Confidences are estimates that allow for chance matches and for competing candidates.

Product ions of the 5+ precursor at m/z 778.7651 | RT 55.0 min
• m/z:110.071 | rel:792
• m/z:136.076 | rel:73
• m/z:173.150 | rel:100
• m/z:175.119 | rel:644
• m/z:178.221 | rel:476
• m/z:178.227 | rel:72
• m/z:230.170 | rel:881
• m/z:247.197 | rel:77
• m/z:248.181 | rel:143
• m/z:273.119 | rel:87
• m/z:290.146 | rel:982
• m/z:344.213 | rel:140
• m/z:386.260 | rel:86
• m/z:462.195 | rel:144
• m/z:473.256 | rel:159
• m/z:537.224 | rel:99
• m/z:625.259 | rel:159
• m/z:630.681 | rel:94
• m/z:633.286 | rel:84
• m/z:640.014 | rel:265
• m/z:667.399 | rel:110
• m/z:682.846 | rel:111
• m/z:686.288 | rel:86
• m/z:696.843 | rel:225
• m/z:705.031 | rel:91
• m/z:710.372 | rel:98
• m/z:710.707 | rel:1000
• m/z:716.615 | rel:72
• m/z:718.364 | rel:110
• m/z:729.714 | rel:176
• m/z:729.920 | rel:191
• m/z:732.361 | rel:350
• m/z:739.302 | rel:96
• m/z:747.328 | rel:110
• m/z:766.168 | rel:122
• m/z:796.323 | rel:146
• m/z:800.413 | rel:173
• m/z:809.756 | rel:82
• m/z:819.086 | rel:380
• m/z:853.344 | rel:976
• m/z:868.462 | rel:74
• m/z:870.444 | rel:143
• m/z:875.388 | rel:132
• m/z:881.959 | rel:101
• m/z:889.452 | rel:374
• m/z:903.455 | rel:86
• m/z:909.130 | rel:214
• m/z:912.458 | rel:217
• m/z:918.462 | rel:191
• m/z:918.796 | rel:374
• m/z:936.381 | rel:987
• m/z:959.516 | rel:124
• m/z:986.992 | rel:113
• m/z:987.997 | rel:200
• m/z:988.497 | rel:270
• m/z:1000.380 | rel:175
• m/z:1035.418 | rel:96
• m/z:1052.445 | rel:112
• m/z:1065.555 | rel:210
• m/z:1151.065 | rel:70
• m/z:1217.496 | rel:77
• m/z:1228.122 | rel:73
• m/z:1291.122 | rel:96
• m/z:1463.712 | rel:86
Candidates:
  [TMT6plex]-NEC[Carbamidomethyl]NQC[Carbamidomethyl]K[TMT6plex]APK[TMT6plex]PDGPGGGPGGSHM[Oxidation]GGNYGDDR - very high, 99%
Molecular formula: C150[13C]12H252N47[15N]3O55S3
Theoretical neutral mass: 3888.7935 Da
Share of listed intensity explained: 74%
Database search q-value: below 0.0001
Residues the ladder does not order: P9-K10, P11-D12, P14-G17, P18-G19, G28-D29
Assigned peaks: {"175.119": "y1", "290.146": "y2", "462.195": "y4", "625.259": "y5", "739.302": "y6", "796.323": "y7", "853.344": "y8", "1000.380": "y9", "344.213": "b1", "473.256": "b2", "633.286": "b3", "747.328": "b4", "875.388": "b5", "1035.418": "b6", "696.843": "b7++", "1463.712": "b8", "732.361": "b8++", "959.516": "b10++", "640.014": "b10+++", "1065.555": "b12++", "710.707": "b12+++", "729.714": "b13+++", "1228.122": "b17++", "819.086": "b17+++", "870.444": "b19+++", "889.452": "b20+++", "918.462": "b21+++", "273.119": "y2-NH3", "936.381": "y9-CH4SO", "1217.496": "y12-CH4SO", "667.399": "internal PK[TMT6plex]PD", "110.071": "imm. H", "136.076": "imm. Y", "230.170": "tag ion", "918.796": "b21+++ iso1"}

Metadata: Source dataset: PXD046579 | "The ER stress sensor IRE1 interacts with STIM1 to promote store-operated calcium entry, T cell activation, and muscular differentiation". The sample was prepared from Mus musculus. Phosphoproteomic comparison of IRE1 knockout mouse embryonic fibroblasts with knockout cells re-expressing HA-tagged IRE1, grown in 25 mM glucose medium. Biological replicates of both genotypes were TMT-labelled, pooled and analysed in a single multiplexed run after phosphopeptide enrichment. Sample conditions: strain: mouse embryonic fibroblasts; material: cells; medium: 25 mM glucose medium; extract: Fe-NTA phosphopeptide enrichment; mixed genotypes: IRE1 knockout and IRE1 knockout with IRE1-HA re-expression. The proteins underwent trypsin digestion. Instrument = Orbitrap Fusion Lumos; fragmentation = HCD.